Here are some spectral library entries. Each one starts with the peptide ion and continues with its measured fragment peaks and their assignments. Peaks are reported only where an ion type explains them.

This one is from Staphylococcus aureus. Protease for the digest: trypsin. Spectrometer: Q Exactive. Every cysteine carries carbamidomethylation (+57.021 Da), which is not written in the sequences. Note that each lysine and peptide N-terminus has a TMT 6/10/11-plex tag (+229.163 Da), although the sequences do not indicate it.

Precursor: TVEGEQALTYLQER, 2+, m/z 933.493
```
- 136.076 ... 0.27 <imm. Y>
- 158.092 ... 0.13 <y1-17>
- 175.119 ... 0.86 <y1>
- 230.170 ... 1.00 <intact tag>
- 303.223 ... 0.28 <a1>
- 331.217 ... 0.74 <b1>
- 402.291 ... 0.19 <a2>
- 430.286 ... 0.42 <b2>
- 432.219 ... 0.13 <y3>
- 531.333 ... 0.13 <a3>
- 545.305 ... 0.12 <y4>
- 559.328 ... 0.57 <b3>
- 616.349 ... 0.18 <b4>
- 708.366 ... 0.13 <y5>
- 717.397 ... 0.15 <a5>
- 745.393 ... 0.45 <b5>
- 809.413 ... 0.17 <y6>
- 873.452 ... 0.46 <b6>
- 922.497 ... 0.13 <y7>
- 944.487 ... 0.58 <b7>
- 993.535 ... 0.17 <y8>
- 1057.572 ... 0.24 <b8>
- 1121.595 ... 0.20 <y9>
- 1140.607 ... 0.24 <b9-18>
- 1158.616 ... 0.24 <b9>
- 1307.652 ... 0.31 <y11>
- 1436.704 ... 0.23 <y12>
- 1535.772 ... 0.15 <y13>
```
Chance of being right: 0.99

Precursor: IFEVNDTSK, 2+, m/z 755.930
```
- 230.170 ... 1.00 <intact tag>
- 315.259 ... 0.26 <a1>
- 343.254 ... 0.37 <b1>
- 376.275 ... 0.22 <y1>
- 462.329 ... 0.04 <a2>
- 463.307 ... 0.19 <y2>
- 490.322 ... 0.17 <b2>
- 564.355 ... 0.40 <y3>
- 591.370 ... 0.09 <a3>
- 619.364 ... 0.39 <b3>
- 679.380 ... 0.11 <y4>
- 718.432 ... 0.14 <b4>
- 793.425 ... 0.20 <y5>
- 832.475 ... 0.08 <b5>
- 892.492 ... 0.17 <y6>
- 947.502 ... 0.27 <b6>
- 1021.535 ... 0.12 <y7>
- 1048.550 ... 0.06 <b7>
- 1135.576 ... 0.04 <b8>
- 1168.603 ... 0.28 <y8>
```
Chance of being right: 0.99

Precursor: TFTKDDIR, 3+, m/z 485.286
```
- 112.087 ... 0.03 <imm. R-17>
- 120.081 ... 0.03 <imm. F>
- 158.092 ... 0.06 <y1-17>
- 175.119 ... 0.29 <y1>
- 230.170 ... 0.18 <intact tag>
- 271.176 ... 0.07 <y2-17>
- 288.203 ... 1.00 <y2>
- 303.223 ... 0.02 <a1>
- 331.218 ... 0.05 <b1>
- 403.230 ... 0.06 <y3>
- 478.286 ... 0.04 <b2>
- 579.334 ... 0.02 <b3>
- 588.319 ... 0.02 <internal KDD>
- 689.367 ... 0.03 <internal TKDD>
- 936.592 ... 0.03 <b4>
- 1051.619 ... 0.12 <b5>
- 1148.635 ... 0.02 <b6-18>
- 1166.645 ... 0.68 <b6>
```
Chance of being right: 0.99

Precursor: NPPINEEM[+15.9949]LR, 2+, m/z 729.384
```
- 158.092 ... 0.03 <y1-17>
- 175.119 ... 0.16 <y1>
- 230.170 ... 0.42 <intact tag>
- 271.176 ... 0.04 <y2-17>
- 288.203 ... 0.05 <y2>
- 316.218 ... 0.27 <a1>
- 344.213 ... 0.82 <b1>
- 371.240 ... 0.09 <y3-64>
- 441.265 ... 0.08 <b2>
- 500.282 ... 0.08 <y4-64>
- 551.282 ... 0.04 <internal PPINE>
- 623.407 ... 0.04 <a4>
- 651.402 ... 0.10 <b4>
- 680.323 ... 0.05 <internal PPINEE>
- 743.368 ... 0.05 <y6-64>
- 765.445 ... 0.08 <b5>
- 856.452 ... 0.03 <y7-64>
- 894.488 ... 0.09 <b6>
- 953.504 ... 0.21 <y8-64>
- 995.535 ... 0.06 <a7>
- 1017.502 ... 0.04 <y8>
- 1023.530 ... 0.11 <b7>
- 1050.557 ... 1.00 <y9-64>
- 1106.567 ... 0.05 <b8-64>
- 1114.555 ... 0.20 <y9>
```
Chance of being right: 0.99